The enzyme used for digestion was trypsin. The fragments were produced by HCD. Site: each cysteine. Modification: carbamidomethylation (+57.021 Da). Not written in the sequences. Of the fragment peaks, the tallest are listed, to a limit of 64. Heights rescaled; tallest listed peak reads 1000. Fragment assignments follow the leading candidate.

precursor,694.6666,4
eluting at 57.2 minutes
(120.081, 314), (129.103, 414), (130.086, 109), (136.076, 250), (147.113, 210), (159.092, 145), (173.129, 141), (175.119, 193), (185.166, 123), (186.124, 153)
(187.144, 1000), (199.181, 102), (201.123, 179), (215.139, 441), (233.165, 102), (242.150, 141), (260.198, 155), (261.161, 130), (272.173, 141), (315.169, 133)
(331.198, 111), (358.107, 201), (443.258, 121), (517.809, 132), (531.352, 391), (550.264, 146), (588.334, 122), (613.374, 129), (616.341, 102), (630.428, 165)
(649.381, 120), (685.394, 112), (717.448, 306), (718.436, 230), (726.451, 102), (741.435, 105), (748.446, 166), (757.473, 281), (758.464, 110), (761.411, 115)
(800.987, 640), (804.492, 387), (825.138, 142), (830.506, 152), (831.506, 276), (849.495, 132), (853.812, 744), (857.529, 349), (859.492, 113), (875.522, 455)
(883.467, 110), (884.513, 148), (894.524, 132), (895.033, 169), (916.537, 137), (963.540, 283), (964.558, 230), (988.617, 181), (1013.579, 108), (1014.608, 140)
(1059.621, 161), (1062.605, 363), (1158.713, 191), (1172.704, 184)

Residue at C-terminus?
Lysine, K.

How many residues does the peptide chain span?
It contains 28 residues.

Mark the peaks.
147.113 [y1], 260.198 [y2], 187.144 [y3++], 531.352 [y5], 630.428 [y6], 717.448 [y7], 804.492 [y8], 875.522 [y9], 988.617 [y10], 1158.713 [y12], 757.473 [y16++], 800.987 [y17++], 857.529 [y18++], 1014.608 [y22++], 649.381 [b5], 748.446 [b6], 849.495 [b7], 963.540 [b9], 1062.605 [b10], 894.524 [b18++], 129.103 [y1-H2O], 130.086 [y1-NH3], 173.129 [internal VT-CO], 186.124 [internal GK], 201.123 [internal VT], 215.139 [internal TI], 315.169 [internal VTGG], 136.076 [imm. Y], 895.033 [b18++ isotope]

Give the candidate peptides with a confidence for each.
MKYILVTGGVISGIGKGIIASSVGTILK
Conf.: 99%

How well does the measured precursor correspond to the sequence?
Computed m/z 694.6659, giving +1.1 ppm error.

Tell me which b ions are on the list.
b5, b6, b7, b9, b10 and b18.

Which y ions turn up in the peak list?
y1, y2, y3, y5, y6, y7, y8, y9, y10, y12, y16, y17, y18 and y22.

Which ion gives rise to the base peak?
m/z 187.144 is y3++: the last 3 residues (ILK), charge 2+.